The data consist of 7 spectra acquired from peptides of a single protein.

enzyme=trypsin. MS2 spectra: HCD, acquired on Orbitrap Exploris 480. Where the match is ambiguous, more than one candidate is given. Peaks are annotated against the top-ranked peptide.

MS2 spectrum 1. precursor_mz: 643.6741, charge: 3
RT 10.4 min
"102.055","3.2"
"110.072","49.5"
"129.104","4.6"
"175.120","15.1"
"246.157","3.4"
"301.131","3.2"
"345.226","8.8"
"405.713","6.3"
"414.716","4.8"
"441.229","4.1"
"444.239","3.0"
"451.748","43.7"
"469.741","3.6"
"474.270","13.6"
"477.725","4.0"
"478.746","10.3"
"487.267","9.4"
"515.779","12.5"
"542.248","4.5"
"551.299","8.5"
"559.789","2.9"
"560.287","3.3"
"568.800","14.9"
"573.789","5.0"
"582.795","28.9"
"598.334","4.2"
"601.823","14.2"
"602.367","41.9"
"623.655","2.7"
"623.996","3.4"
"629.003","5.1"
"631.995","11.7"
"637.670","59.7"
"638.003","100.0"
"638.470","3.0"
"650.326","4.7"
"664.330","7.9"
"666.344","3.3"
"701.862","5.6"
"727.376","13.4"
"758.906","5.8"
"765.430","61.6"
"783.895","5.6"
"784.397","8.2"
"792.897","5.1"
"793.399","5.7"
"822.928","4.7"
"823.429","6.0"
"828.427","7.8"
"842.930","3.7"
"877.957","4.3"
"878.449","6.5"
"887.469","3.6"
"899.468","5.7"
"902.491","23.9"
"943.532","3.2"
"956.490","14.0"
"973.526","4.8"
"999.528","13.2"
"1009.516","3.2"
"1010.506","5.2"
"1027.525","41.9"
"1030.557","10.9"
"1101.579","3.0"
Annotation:
102.06	imm. E
110.07	imm. H
175.12	y1
246.16	y2
301.13	HY internal
345.23	y3
405.71	b7-18^2+
414.72	b7^2+
441.23	b8-18^2+
451.75	y7^2+
469.74	b9-18^2+
474.27	y4
478.75	b9^2+
487.27	y8^2+
515.78	y9^2+
551.30	y10^2+
573.79	b11-18^2+
582.80	b11^2+
598.33	b5
601.82	y11^2+
602.37	y5
637.67	p-18^3+
638.00	p-17^3+
664.33	b12^2+
666.34	y12^2+
701.86	y13^2+
727.38	b6
765.43	y6
783.90	b14-18^2+
784.40	b14-18^2+ isotope
792.90	b14^2+
793.40	b14^2+ isotope
822.93	y15^2+
823.43	y15^2+ isotope
828.43	b7
877.96	b16^2+
899.47	b8
902.49	y7
956.49	b9
973.53	y8
999.53	a10
1009.52	b10-18
1010.51	b10-17
1027.53	b10
1030.56	y9
1101.58	y10
Proposed sequence: QRELAETAGAHYKEVAR (99%)

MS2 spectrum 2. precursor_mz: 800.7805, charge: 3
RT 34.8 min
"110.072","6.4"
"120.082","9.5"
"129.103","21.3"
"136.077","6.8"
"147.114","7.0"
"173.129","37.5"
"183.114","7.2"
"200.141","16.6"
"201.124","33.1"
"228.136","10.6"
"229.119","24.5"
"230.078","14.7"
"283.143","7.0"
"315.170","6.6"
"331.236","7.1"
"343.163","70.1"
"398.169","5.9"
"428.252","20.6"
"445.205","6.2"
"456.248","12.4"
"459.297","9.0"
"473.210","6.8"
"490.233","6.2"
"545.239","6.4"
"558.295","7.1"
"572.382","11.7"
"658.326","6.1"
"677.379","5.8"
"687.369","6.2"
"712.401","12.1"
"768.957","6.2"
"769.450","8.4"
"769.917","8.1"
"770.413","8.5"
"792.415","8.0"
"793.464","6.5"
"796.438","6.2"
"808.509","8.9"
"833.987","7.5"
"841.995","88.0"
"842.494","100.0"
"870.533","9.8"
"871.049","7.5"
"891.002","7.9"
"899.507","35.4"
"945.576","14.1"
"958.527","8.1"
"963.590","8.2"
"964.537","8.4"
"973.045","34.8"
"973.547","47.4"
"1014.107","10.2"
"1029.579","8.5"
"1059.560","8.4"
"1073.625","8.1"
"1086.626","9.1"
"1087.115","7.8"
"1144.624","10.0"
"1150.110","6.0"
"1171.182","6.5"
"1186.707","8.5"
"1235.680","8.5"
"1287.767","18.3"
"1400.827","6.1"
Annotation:
110.07	imm. H
120.08	imm. F
129.10	y1-18
147.11	y1
200.14	NL-28 internal
201.12	a2
228.14	NL internal
229.12	b2
230.08	DN internal
283.14	PAN internal
315.17	a3
331.24	y3
343.16	b3
398.17	DPAN internal
428.25	a4
456.25	b4
459.30	y4
490.23	DNLF internal
572.38	y5
793.46	y14^2+
808.51	y7
842.00	y15^2+
842.49	y15^2+ isotope
891.00	y16-17^2+
899.51	y16^2+
945.58	y8
964.54	y17-17^2+
973.05	y17^2+
973.55	y17^2+ isotope
1029.58	y18^2+
1073.63	y9
1186.71	y10
1287.77	y11
1400.83	y12
Proposed sequence: IDNLFDPANITLQHHVLQALK (98%)

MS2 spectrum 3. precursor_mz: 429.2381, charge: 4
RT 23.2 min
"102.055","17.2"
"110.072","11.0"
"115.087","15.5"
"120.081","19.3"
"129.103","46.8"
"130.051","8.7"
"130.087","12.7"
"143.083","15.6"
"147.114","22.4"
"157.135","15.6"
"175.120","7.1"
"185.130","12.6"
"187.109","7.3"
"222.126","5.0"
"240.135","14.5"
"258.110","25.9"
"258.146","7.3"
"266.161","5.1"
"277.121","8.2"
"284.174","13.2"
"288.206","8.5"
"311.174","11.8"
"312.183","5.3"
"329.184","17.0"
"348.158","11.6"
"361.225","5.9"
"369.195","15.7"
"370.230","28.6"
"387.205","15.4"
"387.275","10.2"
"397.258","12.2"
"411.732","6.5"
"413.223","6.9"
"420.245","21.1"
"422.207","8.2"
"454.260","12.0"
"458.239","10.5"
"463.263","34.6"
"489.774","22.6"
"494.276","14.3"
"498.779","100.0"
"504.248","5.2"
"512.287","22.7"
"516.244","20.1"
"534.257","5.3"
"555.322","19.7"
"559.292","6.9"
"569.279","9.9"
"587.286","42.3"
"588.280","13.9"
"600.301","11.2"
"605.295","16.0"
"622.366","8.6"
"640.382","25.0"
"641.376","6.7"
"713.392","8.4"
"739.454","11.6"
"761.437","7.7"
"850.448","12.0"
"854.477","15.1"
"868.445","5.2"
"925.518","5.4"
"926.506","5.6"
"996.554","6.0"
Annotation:
102.06	a1
110.07	imm. H
115.09	AA-28 internal
120.08	imm. F
129.10	y1-18
130.09	y1-17
143.08	AA internal
147.11	y1
157.14	AI-28 internal
185.13	AI internal
240.14	b2-18
258.11	AAD internal
258.15	b2
266.16	y2-18
277.12	FE internal
284.17	y2
312.18	y5-17^2+
348.16	FEA internal
361.23	y6-18^2+
370.23	y6^2+
387.21	b3-18
397.26	y3
454.26	y8-18^2+
463.26	y8^2+
489.77	y9-18^2+
494.28	y4-18
498.78	y9^2+
512.29	y4
516.24	b4-18
534.26	b4
555.32	y10^2+
587.29	b5-18
605.30	b5
622.37	y5-18
640.38	y5
739.45	y6
854.48	y7
925.52	y8
996.55	y9
Proposed sequence: EKFEAIAADVKDLHK (99%)

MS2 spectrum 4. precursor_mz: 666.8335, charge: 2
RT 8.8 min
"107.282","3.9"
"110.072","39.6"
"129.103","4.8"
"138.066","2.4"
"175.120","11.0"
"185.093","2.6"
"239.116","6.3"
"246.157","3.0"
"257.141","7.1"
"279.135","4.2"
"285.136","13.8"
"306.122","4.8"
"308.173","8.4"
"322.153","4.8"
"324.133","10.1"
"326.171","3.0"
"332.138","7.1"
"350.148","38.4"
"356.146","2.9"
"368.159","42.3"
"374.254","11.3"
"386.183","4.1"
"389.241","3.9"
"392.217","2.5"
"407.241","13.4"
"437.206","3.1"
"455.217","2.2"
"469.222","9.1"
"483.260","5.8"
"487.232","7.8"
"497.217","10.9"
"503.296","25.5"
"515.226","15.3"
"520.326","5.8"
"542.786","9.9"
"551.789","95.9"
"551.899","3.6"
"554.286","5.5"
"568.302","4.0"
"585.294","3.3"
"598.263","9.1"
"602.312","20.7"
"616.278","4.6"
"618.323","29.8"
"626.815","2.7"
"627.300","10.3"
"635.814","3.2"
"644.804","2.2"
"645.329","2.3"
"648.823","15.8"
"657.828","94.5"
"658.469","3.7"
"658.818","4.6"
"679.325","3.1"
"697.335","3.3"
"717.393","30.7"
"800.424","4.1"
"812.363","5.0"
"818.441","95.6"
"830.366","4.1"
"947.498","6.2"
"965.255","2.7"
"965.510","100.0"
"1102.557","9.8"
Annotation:
110.07	imm. H
175.12	y1
239.12	TH internal
246.16	y2
257.14	HF-28 internal
285.14	HF internal
350.15	b3-18
368.16	b3
374.25	y3
386.18	THF internal
483.26	y8^2+
487.23	a4
497.22	b4-18
503.30	y4
515.23	b4
542.79	y9-18^2+
551.79	y9^2+
598.26	b5-18
602.31	y10^2+
616.28	b5
618.32	y5
657.83	p-18^2+
697.34	b6-18
717.39	y6
800.42	y7-18
812.36	b7-18
818.44	y7
830.37	b7
947.50	y8-18
965.51	y8
Proposed sequence: ETHFTVDEKAR (99%)

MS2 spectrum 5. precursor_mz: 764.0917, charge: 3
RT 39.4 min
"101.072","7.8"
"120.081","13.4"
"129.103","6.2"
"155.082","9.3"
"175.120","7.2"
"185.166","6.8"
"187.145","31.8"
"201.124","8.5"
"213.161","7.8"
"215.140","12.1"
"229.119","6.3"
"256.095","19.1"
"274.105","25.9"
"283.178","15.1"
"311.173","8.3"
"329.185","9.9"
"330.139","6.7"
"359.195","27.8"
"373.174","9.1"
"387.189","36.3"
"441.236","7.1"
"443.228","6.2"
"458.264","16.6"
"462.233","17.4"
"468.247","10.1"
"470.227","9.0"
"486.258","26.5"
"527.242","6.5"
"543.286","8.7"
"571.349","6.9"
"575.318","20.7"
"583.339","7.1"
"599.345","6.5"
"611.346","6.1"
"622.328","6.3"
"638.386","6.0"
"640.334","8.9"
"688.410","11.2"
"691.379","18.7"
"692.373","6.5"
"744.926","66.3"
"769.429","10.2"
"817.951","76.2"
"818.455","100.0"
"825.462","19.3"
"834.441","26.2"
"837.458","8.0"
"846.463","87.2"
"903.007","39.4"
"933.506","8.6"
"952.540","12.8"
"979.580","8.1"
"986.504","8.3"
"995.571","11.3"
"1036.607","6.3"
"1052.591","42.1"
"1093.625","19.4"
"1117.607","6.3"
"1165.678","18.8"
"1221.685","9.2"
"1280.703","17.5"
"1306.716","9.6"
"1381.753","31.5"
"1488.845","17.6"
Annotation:
155.08	GP internal
175.12	y1
185.17	IV-28 internal
201.12	VT internal
213.16	IV internal
229.12	DI internal
256.10	b3-18
274.11	b3
311.17	GPGV internal
359.20	a4
373.17	GVTD internal
387.19	b4
458.26	a5
462.23	y4
468.25	b5-18
470.23	PGVTD internal
486.26	b5
571.35	a6
575.32	y5
583.34	y11^2+
599.35	b6
688.41	y6
691.38	y13^2+
769.43	y15^2+
817.95	y16^2+
818.46	y16^2+ isotope
825.46	y7
837.46	y17-18^2+
846.46	y17^2+
903.01	y18^2+
952.54	y19^2+
995.57	y9
1052.59	y10
1165.68	y11
1280.70	y12
1381.75	y13
Proposed sequence: GTDIVLGPGVTDLGGLHILGTER (99%)
Looks chimeric with: TLNSQIFPGIQGGPLMHVIAAK (3+), giving b2 215.14, b3 329.19, y9 979.58, y10 1036.61, y11 1093.63, y12 1221.69, y15 1488.85

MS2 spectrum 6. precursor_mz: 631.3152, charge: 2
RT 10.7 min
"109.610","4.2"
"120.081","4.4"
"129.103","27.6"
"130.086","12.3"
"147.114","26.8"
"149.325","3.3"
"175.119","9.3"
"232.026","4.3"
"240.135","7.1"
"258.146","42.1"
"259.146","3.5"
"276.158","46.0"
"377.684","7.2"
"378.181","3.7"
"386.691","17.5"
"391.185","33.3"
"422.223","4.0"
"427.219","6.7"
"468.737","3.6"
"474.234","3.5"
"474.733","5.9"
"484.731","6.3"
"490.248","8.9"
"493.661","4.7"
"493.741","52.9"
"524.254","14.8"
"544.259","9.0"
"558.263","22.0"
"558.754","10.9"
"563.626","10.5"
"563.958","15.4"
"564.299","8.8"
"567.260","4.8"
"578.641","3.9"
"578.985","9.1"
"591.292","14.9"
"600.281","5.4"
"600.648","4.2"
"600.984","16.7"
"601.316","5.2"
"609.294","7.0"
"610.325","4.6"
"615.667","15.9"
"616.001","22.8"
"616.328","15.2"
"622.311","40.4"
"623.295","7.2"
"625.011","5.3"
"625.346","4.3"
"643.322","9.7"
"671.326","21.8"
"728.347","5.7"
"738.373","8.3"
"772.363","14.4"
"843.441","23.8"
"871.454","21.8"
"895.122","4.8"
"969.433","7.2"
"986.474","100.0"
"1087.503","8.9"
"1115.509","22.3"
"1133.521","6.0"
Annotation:
120.08	imm. F
129.10	y1-18
130.09	y1-17
147.11	y1
258.15	y2-18
276.16	y2
377.68	b6-18^2+
378.18	b6-17^2+
386.69	b6^2+
391.19	y3
427.22	b7-18^2+
484.73	b8-18^2+
490.25	y4
493.74	b8^2+
524.25	b4
544.26	y9-18^2+
558.26	b9^2+
591.29	y5
622.31	p-18^2+
671.33	b5
738.37	y6
772.36	b6
871.45	b7
969.43	b8-17
986.47	b8
1087.50	y9-18
1115.51	b9
Proposed sequence: RETHFTVDEK (99%)

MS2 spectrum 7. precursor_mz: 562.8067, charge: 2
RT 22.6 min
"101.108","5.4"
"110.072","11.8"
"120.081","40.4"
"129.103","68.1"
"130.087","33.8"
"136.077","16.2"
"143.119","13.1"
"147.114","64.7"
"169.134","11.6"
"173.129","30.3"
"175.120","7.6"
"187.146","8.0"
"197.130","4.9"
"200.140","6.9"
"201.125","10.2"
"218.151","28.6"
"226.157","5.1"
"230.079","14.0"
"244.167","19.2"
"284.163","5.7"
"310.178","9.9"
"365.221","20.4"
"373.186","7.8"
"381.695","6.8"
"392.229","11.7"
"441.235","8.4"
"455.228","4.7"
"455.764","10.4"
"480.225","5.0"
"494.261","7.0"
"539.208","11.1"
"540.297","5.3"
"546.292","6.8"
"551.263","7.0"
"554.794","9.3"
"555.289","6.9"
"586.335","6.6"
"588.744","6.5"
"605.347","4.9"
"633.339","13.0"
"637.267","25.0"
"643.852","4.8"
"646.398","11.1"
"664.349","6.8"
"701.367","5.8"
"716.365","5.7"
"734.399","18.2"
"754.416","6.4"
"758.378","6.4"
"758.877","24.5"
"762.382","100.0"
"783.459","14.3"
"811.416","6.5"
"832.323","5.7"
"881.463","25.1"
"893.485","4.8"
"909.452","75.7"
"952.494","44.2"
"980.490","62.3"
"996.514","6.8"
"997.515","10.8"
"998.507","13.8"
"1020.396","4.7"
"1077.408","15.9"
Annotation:
101.11	a1
120.08	imm. F
129.10	y1-18
130.09	y1-17
136.08	imm. Y
147.11	y1
310.18	y2
373.19	b3-18
441.24	y7^2+
716.37	b6
734.40	y6
881.46	y7
996.51	y8
Proposed sequence: KDFPDLVYK (99%)
Looks chimeric with: SERFLEFAK (2+), giving y2 218.15, y3 365.22, y4 494.26, b5 633.34, y6 754.42, b6 762.38, b7 909.45, b8 980.49

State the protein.
Protein translocase subunit SecA (secA, A0A4P6HRF0, Solidesulfovibrio carbinolicus).

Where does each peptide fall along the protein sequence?
RETHFTVDEK (248-257), ETHFTVDEKAR (249-259), IDNLFDPANITLQHHVLQALK (277-297), KDFPDLVYK (403-411), EKFEAIAADVKDLHK (415-429), GTDIVLGPGVTDLGGLHILGTER (492-514), QRELAETAGAHYKEVAR (692-708).

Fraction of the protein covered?
The coverage comes to 97 of 838 residues, or 12%.